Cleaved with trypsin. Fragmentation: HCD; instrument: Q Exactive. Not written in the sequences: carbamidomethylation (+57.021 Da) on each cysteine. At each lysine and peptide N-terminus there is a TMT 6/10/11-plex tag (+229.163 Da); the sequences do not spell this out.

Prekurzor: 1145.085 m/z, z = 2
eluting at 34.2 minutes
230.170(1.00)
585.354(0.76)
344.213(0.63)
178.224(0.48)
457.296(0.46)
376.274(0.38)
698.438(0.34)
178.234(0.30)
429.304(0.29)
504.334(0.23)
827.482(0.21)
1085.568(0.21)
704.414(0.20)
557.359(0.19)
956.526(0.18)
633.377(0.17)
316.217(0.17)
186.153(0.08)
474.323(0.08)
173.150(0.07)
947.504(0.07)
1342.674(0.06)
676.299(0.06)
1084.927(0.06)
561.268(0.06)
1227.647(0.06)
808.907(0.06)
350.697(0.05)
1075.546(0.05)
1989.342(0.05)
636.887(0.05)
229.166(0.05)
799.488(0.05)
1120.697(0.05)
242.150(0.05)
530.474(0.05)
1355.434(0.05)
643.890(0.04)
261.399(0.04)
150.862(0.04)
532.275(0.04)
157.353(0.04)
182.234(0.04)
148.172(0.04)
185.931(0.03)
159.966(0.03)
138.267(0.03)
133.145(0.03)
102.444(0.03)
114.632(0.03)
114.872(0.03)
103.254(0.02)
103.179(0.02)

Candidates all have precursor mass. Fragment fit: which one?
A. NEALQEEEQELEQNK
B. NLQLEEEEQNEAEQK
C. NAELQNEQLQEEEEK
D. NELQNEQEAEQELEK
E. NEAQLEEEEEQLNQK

B - NLQLEEEEQNEAEQK. Ion matches (b and y): 2 for A, 14 for B, 2 for C, 2 for D and 3 for E.

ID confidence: high, 99%
Interpreted peaks:
tag ion 230.170
b3 585.354
b1 344.213
b2 457.296
y1 376.274
b4 698.438
a2 429.304
y2 504.334
b5 827.482
b7 1085.568
y4 704.414
a3 557.359
b6 956.526
y3 633.377
a1 316.217
y6 947.504
b9 1342.674
y7 1075.546
a5 799.488
internal LQ 242.150